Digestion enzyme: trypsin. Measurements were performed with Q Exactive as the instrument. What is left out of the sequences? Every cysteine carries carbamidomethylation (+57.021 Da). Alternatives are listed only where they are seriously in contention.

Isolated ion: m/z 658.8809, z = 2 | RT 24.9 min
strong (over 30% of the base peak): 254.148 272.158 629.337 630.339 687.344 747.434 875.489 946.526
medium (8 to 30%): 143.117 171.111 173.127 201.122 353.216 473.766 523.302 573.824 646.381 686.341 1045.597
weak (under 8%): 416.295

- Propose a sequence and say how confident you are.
  GLTVAQTTELRK, 0.99

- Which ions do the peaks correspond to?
  416.295 (y3), 646.381 (y5), 747.434 (y6), 875.489 (y7), 946.526 (y8), 473.766 (y8²⁺), 1045.597 (y9), 523.302 (y9²⁺), 573.824 (y10²⁺), 171.111 (b2), 272.158 (b3), 254.148 (b3-H2O), 353.216 (b4-H2O), 143.117 (a2), 173.127 (internal TV-CO), 201.122 (internal TV)